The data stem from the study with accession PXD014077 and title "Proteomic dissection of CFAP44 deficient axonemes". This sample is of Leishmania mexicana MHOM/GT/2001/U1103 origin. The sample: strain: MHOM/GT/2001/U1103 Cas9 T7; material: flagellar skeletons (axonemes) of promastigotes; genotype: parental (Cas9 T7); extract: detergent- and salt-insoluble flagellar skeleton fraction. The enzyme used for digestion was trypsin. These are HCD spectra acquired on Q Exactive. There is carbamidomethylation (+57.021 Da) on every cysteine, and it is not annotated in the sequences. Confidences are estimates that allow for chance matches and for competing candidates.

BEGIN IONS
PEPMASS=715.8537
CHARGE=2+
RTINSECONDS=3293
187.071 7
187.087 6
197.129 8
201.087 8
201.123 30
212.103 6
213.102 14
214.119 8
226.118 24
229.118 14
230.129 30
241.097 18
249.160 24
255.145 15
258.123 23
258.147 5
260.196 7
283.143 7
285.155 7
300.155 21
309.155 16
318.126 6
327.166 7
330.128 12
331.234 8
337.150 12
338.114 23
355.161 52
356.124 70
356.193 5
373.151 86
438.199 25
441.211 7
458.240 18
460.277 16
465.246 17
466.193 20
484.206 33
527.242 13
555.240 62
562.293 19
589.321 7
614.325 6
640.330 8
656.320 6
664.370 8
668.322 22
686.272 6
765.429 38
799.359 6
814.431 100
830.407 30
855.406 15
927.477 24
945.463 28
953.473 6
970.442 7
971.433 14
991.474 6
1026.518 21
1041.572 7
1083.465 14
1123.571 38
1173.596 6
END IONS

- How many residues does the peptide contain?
  13 residues.

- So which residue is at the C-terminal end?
  Residue: lysine (K).

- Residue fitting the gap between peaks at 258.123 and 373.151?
  Taking the difference yields 115.028, in agreement with aspartate (D), residue mass 115.027.

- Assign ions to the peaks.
  260.196  y2
331.234  y3
460.277  y4
589.321  y5
814.431  y8
945.463  y9
1173.596  y11
258.123  b2
373.151  b3
971.433  b9
927.477  y9-H2O
230.129  a2
226.118  PGA internal
300.155  ADI internal
330.128  AEE internal
355.161  PGAE internal
484.206  PGAEE internal
555.240  PGAEEA internal

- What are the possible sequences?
  1) WADIMPGAEEAIK 99%

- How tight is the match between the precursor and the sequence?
  The calculated m/z is 715.8529, so the error is +1.2 ppm.

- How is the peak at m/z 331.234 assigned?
  At m/z 331.234: y3, corresponding to the last 3 residues (AIK), charge 1+.

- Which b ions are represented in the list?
  b2, b3 and b9.